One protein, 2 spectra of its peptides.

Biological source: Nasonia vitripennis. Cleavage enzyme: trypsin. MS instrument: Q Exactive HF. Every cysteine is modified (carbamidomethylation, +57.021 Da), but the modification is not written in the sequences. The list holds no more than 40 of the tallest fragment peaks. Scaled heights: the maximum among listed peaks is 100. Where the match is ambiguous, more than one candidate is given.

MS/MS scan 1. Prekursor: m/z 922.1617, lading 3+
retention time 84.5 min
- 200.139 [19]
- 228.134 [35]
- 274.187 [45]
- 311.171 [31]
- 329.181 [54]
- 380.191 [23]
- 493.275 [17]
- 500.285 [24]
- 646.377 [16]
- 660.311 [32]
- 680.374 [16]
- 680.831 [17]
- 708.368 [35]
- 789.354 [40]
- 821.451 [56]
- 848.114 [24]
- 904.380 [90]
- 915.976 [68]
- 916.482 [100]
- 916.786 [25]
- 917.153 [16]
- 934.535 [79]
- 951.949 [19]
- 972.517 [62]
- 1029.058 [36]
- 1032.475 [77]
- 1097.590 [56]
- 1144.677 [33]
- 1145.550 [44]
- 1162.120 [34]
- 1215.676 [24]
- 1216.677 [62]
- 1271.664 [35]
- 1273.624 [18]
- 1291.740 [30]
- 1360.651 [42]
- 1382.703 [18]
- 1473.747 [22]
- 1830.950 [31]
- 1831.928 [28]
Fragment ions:
ion	m/z
precursor-NH3+++	916.48
y7	904.38
b8	934.54
y8	1032.48
y15++	915.98
y16++	972.52
y18++	1097.59
b7	821.45
b3	329.18
y2	274.19
y9	1145.55
y11	1360.65
y6	789.35
y17++	1029.06
b2	228.13
b6	708.37
y19++	1162.12
b10	1144.68
y5	660.31
b3-H2O	311.17
y15	1830.95
b11	1291.74
y4	500.29
int(IEH)	380.19
y12	1473.75
a2	200.14
y10	1273.62
int(IEHL)	493.28
y11++	680.83
a6	680.37
b11++	646.38
Putative peptide: INTIEHLLPLFLSQLKDECPEVR (confidence 0.99)

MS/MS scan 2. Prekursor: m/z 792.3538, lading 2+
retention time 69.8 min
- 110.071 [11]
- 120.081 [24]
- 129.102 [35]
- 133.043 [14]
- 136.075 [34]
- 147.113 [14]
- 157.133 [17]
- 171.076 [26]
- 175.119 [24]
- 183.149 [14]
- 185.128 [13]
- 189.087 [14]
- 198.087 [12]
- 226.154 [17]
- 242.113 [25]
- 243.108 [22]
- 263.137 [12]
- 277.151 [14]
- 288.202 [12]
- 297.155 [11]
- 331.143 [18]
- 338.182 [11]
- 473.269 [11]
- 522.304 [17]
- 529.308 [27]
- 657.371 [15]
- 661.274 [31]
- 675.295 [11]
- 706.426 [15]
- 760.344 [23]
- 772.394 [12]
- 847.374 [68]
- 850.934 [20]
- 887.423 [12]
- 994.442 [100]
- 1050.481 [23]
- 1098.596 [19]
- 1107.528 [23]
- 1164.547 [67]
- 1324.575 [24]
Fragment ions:
ion	m/z
y7	994.44
y6	847.37
y9	1164.55
Imm-Y	136.08
y4	661.27
b2-H2O	171.08
b3-H2O	242.11
y10	1324.58
y1	175.12
Imm-F	120.08
y8	1107.53
y5	760.34
int(CGL)	331.14
Imm-C(cam)	133.04
b2	189.09
y2	338.18
Putative peptide: TSACGLFSVCYYR (confidence 0.99)

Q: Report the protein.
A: Protein phosphatase PP2A regulatory subunit A (100117468, A0A7M7T7M8).

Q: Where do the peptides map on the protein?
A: TSACGLFSVCYYR (147-159), INTIEHLLPLFLSQLKDECPEVR (361-383).

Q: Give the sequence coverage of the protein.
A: Residue count: 36 covered of 590 total (6%).